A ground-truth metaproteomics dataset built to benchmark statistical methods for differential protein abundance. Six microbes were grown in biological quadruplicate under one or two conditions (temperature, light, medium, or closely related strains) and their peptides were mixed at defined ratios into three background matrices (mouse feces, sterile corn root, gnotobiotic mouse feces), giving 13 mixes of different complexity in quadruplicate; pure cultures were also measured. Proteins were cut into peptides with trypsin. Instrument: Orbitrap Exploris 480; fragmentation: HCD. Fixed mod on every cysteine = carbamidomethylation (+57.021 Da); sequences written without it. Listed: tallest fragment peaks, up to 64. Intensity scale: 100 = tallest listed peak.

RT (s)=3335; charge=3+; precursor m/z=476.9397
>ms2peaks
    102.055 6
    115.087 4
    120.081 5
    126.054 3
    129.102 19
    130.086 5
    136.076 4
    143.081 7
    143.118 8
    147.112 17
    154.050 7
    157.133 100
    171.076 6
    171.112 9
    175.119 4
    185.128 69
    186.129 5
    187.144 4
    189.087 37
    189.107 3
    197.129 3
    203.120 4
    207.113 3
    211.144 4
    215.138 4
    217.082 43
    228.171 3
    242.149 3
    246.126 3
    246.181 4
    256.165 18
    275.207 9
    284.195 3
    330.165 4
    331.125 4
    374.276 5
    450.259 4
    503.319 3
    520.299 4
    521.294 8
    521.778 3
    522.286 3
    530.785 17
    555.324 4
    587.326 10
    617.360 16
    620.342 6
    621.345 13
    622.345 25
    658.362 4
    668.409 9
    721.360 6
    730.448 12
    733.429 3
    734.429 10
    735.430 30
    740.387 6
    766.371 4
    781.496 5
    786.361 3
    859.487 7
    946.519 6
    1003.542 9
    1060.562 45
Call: LAALGGSEINEVKK (confident, 99%)
Calculated monoisotopic mass: 1427.7984 Da
Error: -0.8 ppm
Share of listed intensity explained: 70%
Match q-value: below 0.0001
Source protein: Tyrosine--tRNA ligase (tyrS, Q1MG47)
Species: Rhizobium johnstonii
Neutral mass: 1427.797 Da
Stretches of unproven order: none
Peak identities: 102.055 -> immonium E; 115.087 -> internal-AA-CO; 129.102 -> y1-H2O; 130.086 -> y1-NH3; 143.081 -> internal-AA; 143.118 -> internal-LG-CO; 147.112 -> y1; 157.133 -> a2; 171.112 -> internal-LG; 185.128 -> b2; 189.087 -> internal-SE-CO; 217.082 -> internal-SE; 228.171 -> a3; 242.149 -> internal-ALG; 256.165 -> b3; 275.207 -> y2; 330.165 -> internal-SEI; 331.125 -> internal-GGSE; 374.276 -> y3; 503.319 -> y4; 521.778 -> y10-H2O++; 530.785 -> y10++; 587.326 -> y11++; 617.360 -> y5; 658.362 -> y13++; 730.448 -> y6; 859.487 -> y7; 946.519 -> y8; 1003.542 -> y9; 1060.562 -> y10